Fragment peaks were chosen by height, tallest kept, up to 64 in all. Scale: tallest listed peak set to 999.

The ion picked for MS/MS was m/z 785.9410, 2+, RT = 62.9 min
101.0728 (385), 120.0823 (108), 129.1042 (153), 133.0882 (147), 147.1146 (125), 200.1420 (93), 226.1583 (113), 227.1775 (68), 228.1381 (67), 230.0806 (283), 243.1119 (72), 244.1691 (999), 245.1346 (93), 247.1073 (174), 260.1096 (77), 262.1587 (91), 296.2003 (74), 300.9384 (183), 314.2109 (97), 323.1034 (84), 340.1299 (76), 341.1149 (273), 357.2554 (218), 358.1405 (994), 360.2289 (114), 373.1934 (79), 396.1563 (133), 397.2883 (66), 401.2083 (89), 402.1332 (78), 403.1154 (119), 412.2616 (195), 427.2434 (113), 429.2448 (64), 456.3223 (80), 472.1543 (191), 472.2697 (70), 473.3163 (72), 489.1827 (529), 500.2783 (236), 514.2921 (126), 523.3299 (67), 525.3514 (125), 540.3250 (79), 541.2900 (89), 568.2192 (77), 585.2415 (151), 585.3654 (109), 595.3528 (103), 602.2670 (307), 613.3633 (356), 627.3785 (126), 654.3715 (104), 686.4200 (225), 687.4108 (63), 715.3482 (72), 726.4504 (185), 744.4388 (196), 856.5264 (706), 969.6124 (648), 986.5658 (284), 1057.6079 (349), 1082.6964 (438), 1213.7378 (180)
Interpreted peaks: 101.0728 (imm Q), 129.1042 (y(1)-H2O), 147.1146 (y(1)), 226.1583 (y(2)-H2O), 227.1775 (int LI), 230.0806 (b(2)), 243.1119 (int NQ), 244.1691 (y(2)), 245.1346 (int ML), 260.1096 (int QM), 340.1299 (b(3)-H2O), 341.1149 (b(3)-NH3), 357.2554 (y(3)), 358.1405 (b(3)), 373.1934 (int QML), 397.2883 (int LIAV), 401.2083 (int AVTE), 456.3223 (y(4)), 472.1543 (b(4)-NH3), 489.1827 (b(4)), 585.2415 (b(5)-NH3), 585.3654 (y(5)), 602.2670 (b(5)), 686.4200 (y(6)), 715.3482 (b(6)), 856.5264 (y(8)), 969.6124 (y(9)), 1082.6964 (y(10)), 1213.7378 (y(11))
Proposed sequence: DNQMLIAVTEVIPK
Conf.: 99%
Formula: C69H119N17O22S | Calculated mass: 1569.8436 Da | Explained intensity: 63% | Backbone bonds with an ion: 11 of 13 | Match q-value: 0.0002 | Species: Brochothrix thermosphacta | Observed mass: 1569.867 Da | Order taken from the database: D1-N2, A7-V8
Probably co-isolated: DGNDLAEIEAAIAAAK/2 at m/z 786.41, with 360.2289 (y(4)), 402.1332 (b(4)), 473.3163 (y(5)), 744.4388 (y(8)), 986.5658 (y(10)), 1057.6079 (y(11))

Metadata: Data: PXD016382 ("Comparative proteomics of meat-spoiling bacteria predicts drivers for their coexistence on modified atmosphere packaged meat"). Recorded for this sample: material: bacterial cells; medium: meat simulation medium; time: exponential growth phase. The proteins were cleaved with trypsin. Acquisition details: instrument Q Exactive HF-X, fragmentation HCD.